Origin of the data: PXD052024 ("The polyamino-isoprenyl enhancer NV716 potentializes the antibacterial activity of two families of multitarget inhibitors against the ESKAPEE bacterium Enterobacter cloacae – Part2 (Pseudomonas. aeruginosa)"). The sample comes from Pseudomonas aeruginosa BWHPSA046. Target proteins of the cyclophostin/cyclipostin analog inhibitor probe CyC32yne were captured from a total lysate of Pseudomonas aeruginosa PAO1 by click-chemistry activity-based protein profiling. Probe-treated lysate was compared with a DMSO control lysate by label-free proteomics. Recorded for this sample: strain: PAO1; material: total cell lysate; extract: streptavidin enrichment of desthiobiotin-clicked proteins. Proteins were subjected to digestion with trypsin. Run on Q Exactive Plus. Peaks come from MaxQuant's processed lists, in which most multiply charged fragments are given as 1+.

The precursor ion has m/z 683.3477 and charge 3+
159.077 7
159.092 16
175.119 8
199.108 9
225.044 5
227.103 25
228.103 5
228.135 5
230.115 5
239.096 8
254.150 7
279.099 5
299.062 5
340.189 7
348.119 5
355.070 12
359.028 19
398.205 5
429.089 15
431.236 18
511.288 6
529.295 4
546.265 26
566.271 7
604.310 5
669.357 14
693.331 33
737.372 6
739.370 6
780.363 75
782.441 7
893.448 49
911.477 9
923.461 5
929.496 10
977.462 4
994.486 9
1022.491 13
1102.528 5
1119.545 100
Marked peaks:
* 159.08 = b2
* 175.12 = y1
* 199.11 = EP-CO internal
* 227.10 = EP internal
* 228.10 = EP internal iso1
* 230.12 = b3
* 340.19 = LEP internal
* 398.21 = b5-H2O
* 431.24 = y3
* 511.29 = b6-H2O
* 529.30 = b6
* 546.27 = y4
* 669.36 = b8-H2O
* 693.33 = y5
* 780.36 = y6
* 782.44 = b9-H2O
* 893.45 = y7
* 911.48 = b10-H2O
* 929.50 = b10
* 1022.49 = y8
* 1119.55 = y9
Call: TGASVLGTLEPELSFDQQR
Assignment confidence: 99%
Alternative assignments: none found
PTMs: none | Cleavages seen: 11 of 18